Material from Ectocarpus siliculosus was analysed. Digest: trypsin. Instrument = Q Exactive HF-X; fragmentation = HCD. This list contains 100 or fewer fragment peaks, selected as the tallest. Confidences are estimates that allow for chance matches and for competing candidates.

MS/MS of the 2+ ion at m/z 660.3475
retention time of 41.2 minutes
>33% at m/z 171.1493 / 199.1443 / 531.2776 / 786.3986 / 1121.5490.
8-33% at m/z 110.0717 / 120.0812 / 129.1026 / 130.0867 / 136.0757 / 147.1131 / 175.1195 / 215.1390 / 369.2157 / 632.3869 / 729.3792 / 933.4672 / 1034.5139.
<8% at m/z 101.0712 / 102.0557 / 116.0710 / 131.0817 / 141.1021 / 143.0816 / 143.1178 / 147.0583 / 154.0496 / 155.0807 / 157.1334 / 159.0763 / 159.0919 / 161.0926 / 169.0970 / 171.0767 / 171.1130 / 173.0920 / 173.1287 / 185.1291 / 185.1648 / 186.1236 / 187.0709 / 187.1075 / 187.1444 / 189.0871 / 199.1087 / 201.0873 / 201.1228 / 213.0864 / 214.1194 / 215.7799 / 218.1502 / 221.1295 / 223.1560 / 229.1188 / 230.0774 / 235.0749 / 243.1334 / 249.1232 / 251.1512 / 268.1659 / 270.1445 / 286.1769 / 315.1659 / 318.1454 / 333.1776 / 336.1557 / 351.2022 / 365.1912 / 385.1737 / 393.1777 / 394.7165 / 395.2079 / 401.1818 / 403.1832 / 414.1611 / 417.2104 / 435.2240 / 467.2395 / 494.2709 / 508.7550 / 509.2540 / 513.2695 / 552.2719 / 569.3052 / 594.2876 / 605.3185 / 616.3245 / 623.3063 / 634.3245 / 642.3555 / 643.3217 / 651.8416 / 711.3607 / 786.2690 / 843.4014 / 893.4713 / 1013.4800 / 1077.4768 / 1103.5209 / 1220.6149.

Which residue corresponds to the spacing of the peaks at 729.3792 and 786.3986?
The gap is 57.0194, which matches glycine (G), residue mass 57.0215.

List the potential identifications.
VVSTFGPTPTGEK (prob. 0.99)

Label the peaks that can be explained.
y1 147.1131; y3 333.1776; y5 531.2776; y7 729.3792; y7^2 365.1912; y8 786.3986; y9 933.4672; y9^2 467.2395; y10 1034.5139; y11 1121.5490; y12 1220.6149; b2 199.1443; b3 286.1769; y1-H2O 129.1026; y1-NH3 130.0867; y3-H2O 315.1659; y5-H2O 513.2695; y7-H2O 711.3607; y10-H2O^2 508.7550; y10-NH3^2 509.2540; y11-H2O^2 552.2719; b3-H2O 268.1659; b4-H2O 369.2157; a2 171.1493; internal TG-CO 131.0817; internal GP 155.0807; internal TG 159.0763; internal ST-CO 161.0926; internal VS-H2O 169.0970; internal ST-H2O 171.0767; internal PT-CO 171.1130; internal GE 187.0709; internal VS 187.1075; internal ST 189.0871; internal PT 199.1087; internal TF-CO 221.1295; internal TF 249.1232; internal STF-H2O 318.1454; internal STF 336.1557; internal PTGE 385.1737; internal STFG 393.1777; internal VSTF 435.2240; imm. E 102.0557; imm. F 120.0812